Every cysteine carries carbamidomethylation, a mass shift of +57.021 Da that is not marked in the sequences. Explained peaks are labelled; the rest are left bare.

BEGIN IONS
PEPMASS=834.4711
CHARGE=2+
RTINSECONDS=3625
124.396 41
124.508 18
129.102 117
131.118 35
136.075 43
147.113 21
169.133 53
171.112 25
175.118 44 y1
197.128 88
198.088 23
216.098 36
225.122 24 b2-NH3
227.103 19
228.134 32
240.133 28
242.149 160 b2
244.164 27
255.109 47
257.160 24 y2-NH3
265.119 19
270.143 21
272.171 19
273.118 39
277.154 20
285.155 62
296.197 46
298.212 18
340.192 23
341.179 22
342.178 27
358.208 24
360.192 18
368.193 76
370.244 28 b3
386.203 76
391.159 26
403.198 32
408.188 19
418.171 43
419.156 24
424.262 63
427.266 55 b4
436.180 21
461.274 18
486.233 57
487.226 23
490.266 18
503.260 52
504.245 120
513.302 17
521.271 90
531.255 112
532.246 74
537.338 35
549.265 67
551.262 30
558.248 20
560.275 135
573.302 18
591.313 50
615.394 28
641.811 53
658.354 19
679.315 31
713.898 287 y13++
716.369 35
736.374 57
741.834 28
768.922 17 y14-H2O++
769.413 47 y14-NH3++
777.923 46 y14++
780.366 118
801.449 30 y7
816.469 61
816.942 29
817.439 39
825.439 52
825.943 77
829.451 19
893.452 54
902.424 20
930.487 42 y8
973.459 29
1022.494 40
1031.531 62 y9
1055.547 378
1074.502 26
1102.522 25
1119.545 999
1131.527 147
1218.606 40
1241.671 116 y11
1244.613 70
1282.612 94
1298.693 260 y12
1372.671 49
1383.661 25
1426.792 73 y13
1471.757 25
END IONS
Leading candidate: IQKGPLTEADVEIVR, 99%
Modified residues: none | Elemental formula: C73H126N20O24 | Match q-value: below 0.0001
Likely interfering peptide: LGNTYPEITQM(+15.99)QTR (2+), giving b2 171.112, b3 285.155, b4 386.203, b5 549.265, y4 551.262, y5 679.315, y6 780.366, y7 893.452, y8 1022.494, y9 1119.545, y10 1282.612, y11 1383.661

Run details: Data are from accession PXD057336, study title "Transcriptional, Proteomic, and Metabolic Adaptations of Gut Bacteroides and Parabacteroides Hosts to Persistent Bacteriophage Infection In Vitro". Digested with trypsin. The measurements used Orbitrap Exploris 480 as the mass spectrometer and HCD for fragmentation.